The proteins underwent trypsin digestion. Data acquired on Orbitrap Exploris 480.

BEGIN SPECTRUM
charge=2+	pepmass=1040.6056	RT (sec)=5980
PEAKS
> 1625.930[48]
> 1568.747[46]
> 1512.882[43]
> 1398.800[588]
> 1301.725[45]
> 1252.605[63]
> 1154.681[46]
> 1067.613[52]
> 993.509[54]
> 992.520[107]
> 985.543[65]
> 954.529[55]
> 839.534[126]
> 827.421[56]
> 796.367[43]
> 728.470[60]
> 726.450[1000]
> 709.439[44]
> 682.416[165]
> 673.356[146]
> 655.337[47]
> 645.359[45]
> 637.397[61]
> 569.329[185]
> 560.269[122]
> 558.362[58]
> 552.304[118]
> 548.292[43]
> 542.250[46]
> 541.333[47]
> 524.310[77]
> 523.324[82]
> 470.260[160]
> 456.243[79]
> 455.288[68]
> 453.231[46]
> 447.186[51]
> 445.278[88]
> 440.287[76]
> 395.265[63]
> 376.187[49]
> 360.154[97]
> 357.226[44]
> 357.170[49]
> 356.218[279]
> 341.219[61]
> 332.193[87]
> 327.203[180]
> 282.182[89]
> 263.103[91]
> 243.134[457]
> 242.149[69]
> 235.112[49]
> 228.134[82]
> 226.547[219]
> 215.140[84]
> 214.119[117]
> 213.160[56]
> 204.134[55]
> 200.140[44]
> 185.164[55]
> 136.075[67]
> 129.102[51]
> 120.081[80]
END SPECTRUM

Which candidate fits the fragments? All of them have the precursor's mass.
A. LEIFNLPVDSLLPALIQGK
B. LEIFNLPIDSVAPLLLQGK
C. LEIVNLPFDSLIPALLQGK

C, namely LEIVNLPFDSLIPALLQGK.

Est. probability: 0.99
What each peak is: imm(F) (120.081); y_1-H2O (129.102); internal IV-CO (185.164); internal NL-CO (200.140); y_2 (204.134); internal IV (213.160); internal VN (214.119); a_2 (215.140); internal NL (228.134); internal LQ (242.149); b_2 (243.134); internal FD (263.103); internal IPA (282.182); internal IVN (327.203); y_3 (332.193); b_3 (356.218); internal PFD (360.154); internal LIPA (395.265); internal IVNL (440.287); y_4 (445.278); internal PFDS (447.186); b_4 (455.288); internal EIVN (456.243); internal PALLQ (523.324); y_5-NH3 (541.333); b_5-NH3 (552.304); y_5 (558.362); internal PFDSL (560.269); b_5 (569.329); internal PFDSLI (673.356); b_6 (682.416); y_7 (726.450); y_8 (839.534); y_11 (1154.681); y_13 (1398.800); y_15 (1625.930)